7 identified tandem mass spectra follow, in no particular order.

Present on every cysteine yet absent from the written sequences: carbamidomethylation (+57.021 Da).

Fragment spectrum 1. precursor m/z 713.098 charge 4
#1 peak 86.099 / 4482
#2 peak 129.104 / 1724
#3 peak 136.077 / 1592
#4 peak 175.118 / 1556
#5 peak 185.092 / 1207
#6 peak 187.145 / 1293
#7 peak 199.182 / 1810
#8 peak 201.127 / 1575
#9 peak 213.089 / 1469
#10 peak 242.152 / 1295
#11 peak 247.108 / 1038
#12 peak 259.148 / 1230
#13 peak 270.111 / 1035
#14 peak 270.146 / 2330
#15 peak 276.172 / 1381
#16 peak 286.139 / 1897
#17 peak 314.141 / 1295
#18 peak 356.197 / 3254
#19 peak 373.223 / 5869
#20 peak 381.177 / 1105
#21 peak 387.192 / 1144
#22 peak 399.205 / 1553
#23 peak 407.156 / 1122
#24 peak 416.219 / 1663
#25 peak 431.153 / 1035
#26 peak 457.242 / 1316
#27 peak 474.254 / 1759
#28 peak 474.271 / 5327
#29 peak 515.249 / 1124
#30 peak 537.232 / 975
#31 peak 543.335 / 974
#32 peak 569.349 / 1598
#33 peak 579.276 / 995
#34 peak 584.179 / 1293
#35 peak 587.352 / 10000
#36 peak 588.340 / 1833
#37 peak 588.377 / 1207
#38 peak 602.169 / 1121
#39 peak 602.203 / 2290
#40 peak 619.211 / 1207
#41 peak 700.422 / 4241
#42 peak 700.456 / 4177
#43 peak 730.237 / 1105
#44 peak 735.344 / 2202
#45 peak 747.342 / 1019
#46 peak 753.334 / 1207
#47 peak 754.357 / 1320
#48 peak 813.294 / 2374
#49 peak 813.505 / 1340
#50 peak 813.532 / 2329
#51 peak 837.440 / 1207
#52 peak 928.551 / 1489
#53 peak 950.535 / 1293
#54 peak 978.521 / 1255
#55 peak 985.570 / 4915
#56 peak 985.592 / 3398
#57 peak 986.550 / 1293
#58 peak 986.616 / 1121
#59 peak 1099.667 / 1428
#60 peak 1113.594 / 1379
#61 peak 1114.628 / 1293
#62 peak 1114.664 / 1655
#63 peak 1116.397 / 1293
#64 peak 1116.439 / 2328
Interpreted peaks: {"587.352": "y5", "373.223": "y3", "474.271": "y4", "985.570": "y9", "86.099": "immonium L/I", "700.422": "y6", "356.197": "y3-NH3", "270.146": "b3-H2O", "813.532": "y7", "735.344": "b7-H2O", "286.139": "int LGD", "416.219": "b4", "569.349": "y5-H2O", "136.077": "immonium Y", "175.118": "y1", "928.551": "y8", "213.089": "int PD", "276.172": "y2", "457.242": "y4-NH3", "242.152": "int LQ", "185.092": "int SP", "753.334": "b7", "381.177": "int PAPD", "270.111": "int PDG", "579.276": "b5"}
Peptide candidates:
1) SSLQYSSPAPDGCGDQTLGDLLLTPTR: 0.90
Calculated mass: 2848.3549 Da
Matched intensity: 53%
Bond coverage: 12 of 26
Protein: Trifunctional purine biosynthetic protein adenosine-3 (GART, P22102)
Protein's organism: Homo sapiens

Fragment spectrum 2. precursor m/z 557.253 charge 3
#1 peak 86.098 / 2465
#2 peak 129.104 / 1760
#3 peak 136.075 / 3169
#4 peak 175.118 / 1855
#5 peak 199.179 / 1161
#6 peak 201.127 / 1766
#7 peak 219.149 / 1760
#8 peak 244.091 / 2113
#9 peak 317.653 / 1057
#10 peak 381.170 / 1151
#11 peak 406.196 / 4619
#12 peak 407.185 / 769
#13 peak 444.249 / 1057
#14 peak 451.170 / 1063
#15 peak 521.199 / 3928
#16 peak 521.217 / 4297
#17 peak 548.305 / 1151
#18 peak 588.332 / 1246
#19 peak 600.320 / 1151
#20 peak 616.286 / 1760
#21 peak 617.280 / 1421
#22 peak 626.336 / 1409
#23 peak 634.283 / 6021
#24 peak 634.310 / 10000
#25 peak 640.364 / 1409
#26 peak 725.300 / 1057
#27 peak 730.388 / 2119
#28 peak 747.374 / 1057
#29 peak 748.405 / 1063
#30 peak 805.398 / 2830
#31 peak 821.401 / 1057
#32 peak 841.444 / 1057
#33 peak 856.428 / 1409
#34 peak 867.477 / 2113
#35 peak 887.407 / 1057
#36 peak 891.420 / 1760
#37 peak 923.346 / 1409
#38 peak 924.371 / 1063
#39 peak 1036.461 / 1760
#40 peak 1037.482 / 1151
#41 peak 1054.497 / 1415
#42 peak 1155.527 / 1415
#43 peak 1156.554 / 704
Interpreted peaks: {"634.310": "y5", "521.217": "y4", "136.075": "immonium Y", "86.098": "immonium L/I", "244.091": "int NE", "175.118": "y1", "129.104": "a2", "616.286": "y5-H2O", "891.420": "y8", "1036.461": "b10", "617.280": "y5-NH3", "1054.497": "y9", "1155.527": "y10", "1037.482": "y9-NH3", "317.653": "y5++", "747.374": "y6"}
Peptide candidates:
1) GVNEDTYSGILDCAR: 0.99
Calculated mass: 1668.7413 Da
Matched intensity: 45%
Bond coverage: 7 of 14
Protein: Mitochondrial glutamate carrier 1 (SLC25A22, Q9H936)
Protein's organism: Homo sapiens

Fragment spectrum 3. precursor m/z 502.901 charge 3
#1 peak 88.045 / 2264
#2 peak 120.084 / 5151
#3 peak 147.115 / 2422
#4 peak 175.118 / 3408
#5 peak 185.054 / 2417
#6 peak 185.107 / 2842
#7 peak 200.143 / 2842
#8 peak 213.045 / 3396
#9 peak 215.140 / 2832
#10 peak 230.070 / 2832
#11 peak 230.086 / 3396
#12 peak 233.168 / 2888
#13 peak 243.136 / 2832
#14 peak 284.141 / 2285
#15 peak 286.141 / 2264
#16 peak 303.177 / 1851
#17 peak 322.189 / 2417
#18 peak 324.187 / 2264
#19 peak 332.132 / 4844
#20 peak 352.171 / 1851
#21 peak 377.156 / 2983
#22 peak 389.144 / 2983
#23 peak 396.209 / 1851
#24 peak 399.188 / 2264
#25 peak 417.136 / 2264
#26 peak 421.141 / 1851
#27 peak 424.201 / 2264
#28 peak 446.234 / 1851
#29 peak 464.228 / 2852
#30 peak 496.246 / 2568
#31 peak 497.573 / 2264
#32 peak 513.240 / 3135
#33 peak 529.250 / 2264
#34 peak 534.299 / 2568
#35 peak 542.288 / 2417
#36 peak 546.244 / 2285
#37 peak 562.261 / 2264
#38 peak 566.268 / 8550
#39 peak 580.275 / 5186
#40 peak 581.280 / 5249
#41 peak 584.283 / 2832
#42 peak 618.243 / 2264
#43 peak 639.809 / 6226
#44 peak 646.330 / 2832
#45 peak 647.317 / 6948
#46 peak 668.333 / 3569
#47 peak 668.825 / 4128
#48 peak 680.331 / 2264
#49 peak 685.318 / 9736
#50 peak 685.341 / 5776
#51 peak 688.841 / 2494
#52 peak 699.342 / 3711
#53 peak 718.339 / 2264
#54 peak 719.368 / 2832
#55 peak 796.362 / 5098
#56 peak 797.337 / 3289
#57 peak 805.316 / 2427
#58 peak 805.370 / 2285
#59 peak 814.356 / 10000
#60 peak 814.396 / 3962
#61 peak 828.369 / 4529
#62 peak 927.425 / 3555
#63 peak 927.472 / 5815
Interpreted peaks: {"580.275": "y4", "120.084": "immonium F", "828.369": "b8", "699.342": "b7", "927.425": "b9", "175.118": "y1", "322.189": "y2", "562.261": "y4-H2O", "718.339": "y12++"}
Peptide candidates:
1) APSLTNDEVEEFR: 0.95
Calculated mass: 1505.6998 Da
Matched intensity: 15%
Bond coverage: 6 of 12
Protein: Probable ATP-dependent RNA helicase DDX10 (DDX10, Q13206)
Protein's organism: Homo sapiens

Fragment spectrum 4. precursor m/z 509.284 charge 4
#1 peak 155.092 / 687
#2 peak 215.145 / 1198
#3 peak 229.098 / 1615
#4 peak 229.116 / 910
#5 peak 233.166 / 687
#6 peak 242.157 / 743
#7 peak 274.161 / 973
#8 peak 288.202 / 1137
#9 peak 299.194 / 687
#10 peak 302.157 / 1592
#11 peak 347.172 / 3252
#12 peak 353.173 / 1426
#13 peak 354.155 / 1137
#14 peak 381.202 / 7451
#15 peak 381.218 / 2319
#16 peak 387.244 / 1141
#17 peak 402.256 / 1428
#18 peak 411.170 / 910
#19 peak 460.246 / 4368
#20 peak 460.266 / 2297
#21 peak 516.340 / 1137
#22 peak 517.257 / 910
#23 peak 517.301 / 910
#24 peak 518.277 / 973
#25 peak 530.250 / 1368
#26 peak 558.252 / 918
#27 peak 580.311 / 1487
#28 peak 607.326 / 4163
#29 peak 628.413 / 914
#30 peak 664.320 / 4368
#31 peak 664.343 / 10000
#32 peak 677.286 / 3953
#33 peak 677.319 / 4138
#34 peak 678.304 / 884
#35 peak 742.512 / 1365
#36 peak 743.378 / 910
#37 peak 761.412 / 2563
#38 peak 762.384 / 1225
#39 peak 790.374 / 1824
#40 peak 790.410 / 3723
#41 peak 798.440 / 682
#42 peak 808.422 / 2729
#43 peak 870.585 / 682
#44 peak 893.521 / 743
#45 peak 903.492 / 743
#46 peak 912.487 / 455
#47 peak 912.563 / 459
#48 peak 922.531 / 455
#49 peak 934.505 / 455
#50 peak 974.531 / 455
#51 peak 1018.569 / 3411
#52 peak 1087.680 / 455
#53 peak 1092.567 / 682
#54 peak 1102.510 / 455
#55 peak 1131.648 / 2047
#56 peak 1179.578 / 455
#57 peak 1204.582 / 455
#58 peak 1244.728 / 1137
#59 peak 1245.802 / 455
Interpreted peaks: {"677.319": "b6-H2O", "790.410": "b7-H2O", "1018.569": "b9", "808.422": "b7", "1131.648": "b10", "790.374": "y6", "288.202": "y2", "1244.728": "b11", "678.304": "b6-NH3"}
Peptide candidates:
1) TQLQHSLPLLLICDNLR: 0.90
Calculated mass: 2033.1092 Da
Matched intensity: 21%
Bond coverage: 5 of 16
Protein: rRNA methyltransferase 3, mitochondrial (MRM3, Q9HC36)
Protein's organism: Homo sapiens

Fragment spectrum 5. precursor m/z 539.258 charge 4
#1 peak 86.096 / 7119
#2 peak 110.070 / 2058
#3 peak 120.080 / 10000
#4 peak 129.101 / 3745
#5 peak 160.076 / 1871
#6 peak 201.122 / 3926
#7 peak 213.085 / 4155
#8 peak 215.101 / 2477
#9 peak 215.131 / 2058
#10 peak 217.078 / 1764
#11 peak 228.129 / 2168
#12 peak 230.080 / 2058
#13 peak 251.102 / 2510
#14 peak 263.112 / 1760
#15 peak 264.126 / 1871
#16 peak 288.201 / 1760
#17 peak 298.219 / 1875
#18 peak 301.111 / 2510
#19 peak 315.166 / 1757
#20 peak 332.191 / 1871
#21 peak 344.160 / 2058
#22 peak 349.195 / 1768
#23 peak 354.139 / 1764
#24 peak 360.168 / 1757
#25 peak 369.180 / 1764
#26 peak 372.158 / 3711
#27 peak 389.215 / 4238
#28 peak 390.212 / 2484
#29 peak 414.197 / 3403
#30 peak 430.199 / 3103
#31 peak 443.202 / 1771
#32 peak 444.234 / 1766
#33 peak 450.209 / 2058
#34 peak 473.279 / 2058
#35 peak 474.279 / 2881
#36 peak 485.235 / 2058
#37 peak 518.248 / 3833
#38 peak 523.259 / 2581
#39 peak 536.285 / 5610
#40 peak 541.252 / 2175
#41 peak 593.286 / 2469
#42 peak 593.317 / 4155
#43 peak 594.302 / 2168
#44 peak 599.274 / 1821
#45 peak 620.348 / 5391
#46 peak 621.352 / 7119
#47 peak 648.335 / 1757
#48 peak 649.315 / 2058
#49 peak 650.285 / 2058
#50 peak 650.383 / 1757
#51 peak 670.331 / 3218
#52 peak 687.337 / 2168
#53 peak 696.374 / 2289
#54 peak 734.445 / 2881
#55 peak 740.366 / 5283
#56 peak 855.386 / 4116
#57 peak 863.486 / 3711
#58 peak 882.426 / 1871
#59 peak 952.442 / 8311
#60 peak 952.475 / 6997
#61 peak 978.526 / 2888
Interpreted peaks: {"120.080": "immonium F", "952.442": "y9", "86.096": "immonium L/I", "536.285": "y5", "740.366": "y7", "389.215": "y4", "855.386": "y8", "518.248": "y10-H2O++", "129.101": "y1-H2O", "414.197": "b5", "301.111": "int GGDA", "687.337": "b8", "485.235": "b6", "332.191": "y3", "882.426": "b10-H2O", "315.166": "y3-NH3"}
Peptide candidates:
1) IGGDAATTVNNSTPDFGFGGQK: 0.90
Calculated mass: 2153.0025 Da
Matched intensity: 36%
Bond coverage: 9 of 21
Protein: Far upstream element-binding protein 2 (KHSRP, Q92945)
Protein's organism: Homo sapiens

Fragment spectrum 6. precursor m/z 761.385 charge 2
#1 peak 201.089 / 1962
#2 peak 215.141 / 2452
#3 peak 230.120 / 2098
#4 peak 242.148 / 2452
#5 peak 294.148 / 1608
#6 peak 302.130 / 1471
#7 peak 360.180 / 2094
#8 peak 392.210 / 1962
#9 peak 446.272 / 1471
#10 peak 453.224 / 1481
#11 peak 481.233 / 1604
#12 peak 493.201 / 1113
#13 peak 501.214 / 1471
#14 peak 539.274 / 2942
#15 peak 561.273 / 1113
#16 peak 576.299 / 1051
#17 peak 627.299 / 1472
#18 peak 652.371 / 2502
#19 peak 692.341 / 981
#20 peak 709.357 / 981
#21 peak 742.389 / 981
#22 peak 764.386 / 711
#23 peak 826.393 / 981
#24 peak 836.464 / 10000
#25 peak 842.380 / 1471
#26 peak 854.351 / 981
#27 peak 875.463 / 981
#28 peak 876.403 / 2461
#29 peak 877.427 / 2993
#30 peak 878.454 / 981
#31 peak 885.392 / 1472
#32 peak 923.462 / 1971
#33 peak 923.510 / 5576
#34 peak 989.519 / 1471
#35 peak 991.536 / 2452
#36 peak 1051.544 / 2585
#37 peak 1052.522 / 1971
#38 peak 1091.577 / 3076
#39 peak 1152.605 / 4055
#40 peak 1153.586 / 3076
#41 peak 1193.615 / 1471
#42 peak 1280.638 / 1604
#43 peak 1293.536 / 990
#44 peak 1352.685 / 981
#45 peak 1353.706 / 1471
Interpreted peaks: {"242.148": "b2", "481.233": "y4-NH3", "1280.638": "y11", "627.299": "y5", "989.519": "y8", "1193.615": "y10", "878.454": "b8-NH3"}
Peptide candidates:
1) IQSGFSFKEHVDK: 0.90
Calculated mass: 1520.7623 Da
Matched intensity: 12%
Bond coverage: 4 of 12
Protein: Regulator of microtubule dynamics protein 3 (RMDN3, Q96TC7)
Protein's organism: Homo sapiens

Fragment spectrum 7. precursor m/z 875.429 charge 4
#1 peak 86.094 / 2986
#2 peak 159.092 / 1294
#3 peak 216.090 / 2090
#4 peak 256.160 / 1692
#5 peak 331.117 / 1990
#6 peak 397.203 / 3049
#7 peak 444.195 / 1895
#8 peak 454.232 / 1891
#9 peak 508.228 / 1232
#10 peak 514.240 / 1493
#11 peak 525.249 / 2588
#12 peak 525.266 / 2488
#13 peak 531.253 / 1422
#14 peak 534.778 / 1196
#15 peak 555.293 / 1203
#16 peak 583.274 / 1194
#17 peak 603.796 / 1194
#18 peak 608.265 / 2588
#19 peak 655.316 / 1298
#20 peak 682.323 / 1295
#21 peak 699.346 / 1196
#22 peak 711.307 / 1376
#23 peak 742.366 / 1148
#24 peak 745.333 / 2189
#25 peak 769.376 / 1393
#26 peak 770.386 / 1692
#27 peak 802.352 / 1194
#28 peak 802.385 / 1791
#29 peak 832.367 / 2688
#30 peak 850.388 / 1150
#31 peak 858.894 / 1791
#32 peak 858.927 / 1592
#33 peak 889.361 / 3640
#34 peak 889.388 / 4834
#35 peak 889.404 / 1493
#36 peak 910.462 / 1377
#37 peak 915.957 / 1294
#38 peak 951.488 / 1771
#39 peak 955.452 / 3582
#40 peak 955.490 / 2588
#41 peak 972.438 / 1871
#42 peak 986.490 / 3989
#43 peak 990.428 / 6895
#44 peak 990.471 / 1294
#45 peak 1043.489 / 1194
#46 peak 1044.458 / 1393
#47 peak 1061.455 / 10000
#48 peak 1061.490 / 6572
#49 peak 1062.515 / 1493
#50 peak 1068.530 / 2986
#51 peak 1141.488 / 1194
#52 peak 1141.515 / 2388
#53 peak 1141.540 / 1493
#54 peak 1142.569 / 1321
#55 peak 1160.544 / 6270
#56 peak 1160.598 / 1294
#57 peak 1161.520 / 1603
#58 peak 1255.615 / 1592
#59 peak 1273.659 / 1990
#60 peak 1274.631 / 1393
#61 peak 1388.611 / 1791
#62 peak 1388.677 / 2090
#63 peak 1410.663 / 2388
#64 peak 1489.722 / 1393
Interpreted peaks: {"990.428": "y9", "1061.490": "y10", "1160.544": "y11", "889.388": "y8", "986.490": "y19++", "955.452": "b9", "86.094": "immonium L/I", "832.367": "y7", "525.266": "int PGLEQ", "1410.663": "b13-H2O", "745.333": "y6", "1388.677": "y13", "454.232": "b5", "972.438": "y9-H2O", "802.385": "y15++", "858.927": "y16++", "1255.615": "y12-H2O", "1141.540": "b10", "531.253": "y10++", "1044.458": "y10-NH3", "1489.722": "y14", "159.092": "immonium W", "583.274": "b6", "1043.489": "y10-H2O"}
Peptide candidates:
1) GEPGLEQPFWISSVAALLNTDLVATGSHSSCVR: 0.90
Calculated mass: 3497.7249 Da
Matched intensity: 46%
Bond coverage: 15 of 32
Protein: U3 small nucleolar RNA-interacting protein 2 (RRP9, O43818)
Protein's organism: Homo sapiens

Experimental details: The analysed material came from Homo sapiens. The protease here was trypsin. The spectra were recorded on TripleTOF 5600.